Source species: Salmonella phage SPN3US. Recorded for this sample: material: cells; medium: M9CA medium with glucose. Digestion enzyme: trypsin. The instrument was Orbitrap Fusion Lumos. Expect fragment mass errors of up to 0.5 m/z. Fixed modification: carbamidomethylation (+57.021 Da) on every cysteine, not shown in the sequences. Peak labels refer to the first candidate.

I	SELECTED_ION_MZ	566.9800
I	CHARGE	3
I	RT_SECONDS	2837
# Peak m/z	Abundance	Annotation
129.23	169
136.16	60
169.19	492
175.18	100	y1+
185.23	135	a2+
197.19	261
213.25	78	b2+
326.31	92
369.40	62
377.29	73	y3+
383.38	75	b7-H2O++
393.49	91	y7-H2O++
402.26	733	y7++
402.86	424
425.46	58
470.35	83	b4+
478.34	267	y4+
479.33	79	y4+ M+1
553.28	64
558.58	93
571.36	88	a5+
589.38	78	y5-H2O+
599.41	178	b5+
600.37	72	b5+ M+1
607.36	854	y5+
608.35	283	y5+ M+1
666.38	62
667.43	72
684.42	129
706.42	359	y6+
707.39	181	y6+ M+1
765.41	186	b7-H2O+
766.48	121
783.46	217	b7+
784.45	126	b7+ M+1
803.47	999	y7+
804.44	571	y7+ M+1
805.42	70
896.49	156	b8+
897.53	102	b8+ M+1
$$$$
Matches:
* VLKEEPSIPVETTTR: 99%
Mods: none
Formula: C74H127N19O26
Theoretical neutral mass: 1697.9200 Da
Error: -1.1 ppm
Bonds covered: 10 of 14
Protein's organism: Salmonella phage